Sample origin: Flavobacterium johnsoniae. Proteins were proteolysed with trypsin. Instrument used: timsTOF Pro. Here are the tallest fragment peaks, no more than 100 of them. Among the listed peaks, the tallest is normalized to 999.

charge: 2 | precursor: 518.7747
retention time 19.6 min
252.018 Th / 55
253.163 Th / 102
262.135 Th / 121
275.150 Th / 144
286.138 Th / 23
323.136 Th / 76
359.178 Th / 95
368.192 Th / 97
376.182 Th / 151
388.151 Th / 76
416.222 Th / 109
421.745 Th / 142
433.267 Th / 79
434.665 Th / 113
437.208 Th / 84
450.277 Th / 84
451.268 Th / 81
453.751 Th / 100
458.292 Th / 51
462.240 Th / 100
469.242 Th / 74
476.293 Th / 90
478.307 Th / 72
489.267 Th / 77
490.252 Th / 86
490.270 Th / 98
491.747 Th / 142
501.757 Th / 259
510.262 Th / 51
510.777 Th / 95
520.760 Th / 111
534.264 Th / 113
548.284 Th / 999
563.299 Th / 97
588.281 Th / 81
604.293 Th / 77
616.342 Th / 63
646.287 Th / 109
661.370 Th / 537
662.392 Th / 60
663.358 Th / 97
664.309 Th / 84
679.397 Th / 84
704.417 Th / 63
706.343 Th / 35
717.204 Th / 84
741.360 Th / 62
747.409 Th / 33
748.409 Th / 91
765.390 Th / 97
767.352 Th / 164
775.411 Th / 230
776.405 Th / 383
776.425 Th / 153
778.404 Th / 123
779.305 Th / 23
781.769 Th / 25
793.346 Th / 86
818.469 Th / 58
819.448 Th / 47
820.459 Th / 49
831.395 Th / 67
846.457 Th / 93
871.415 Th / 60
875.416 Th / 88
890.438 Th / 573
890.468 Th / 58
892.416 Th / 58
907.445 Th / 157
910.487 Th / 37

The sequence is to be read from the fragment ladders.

The precursor m/z of 518.7747 at charge 2+ translates to a neutral mass of 1035.535 Da.

y series read C-terminus first; origin at water plus a proton (19.018):
y2 262.135: +243.117 = a gap (could be D + K, or G + W, or R + S, in either order)
y3 376.182: +114.047 = N
y4 489.267: +113.085 = L/I
y5 604.293: +115.026 = D
y6 767.352: +163.059 = Y
Last y ion to whole peptide (MH+): 269.19 = a gap (could be L/I + R, in either order)

Stepping through the b ions from the N-terminus, beginning from a proton (1.007):
b? 548.284: +547.277 = a gap that this step does not resolve
b? 661.370: +113.086 = L/I
b? 775.411: +114.041 = N
b? 890.438: +115.027 = D
Delta (MH+ - H2O - last b): 128.09 = K

That gives <gap 269.19>YDLNDK; these steps do not settle the rest. Any L could be I.

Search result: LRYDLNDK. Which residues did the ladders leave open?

The gap of 269.19 is LR, calculated 269.185.
Its calculated mass is 1035.535 Da, and the precursor gives 1035.535.

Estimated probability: 0.99
What each peak is: 253.163 b2-NH3; 262.135 y2; 376.182 y3; 416.222 b3-NH3; 437.208 b7-NH3^2; 462.240 y7^2; 489.267 y4; 510.262 p-NH3^2; 548.284 b4; 604.293 y5; 661.370 b5; 767.352 y6; 775.411 b6; 890.438 b7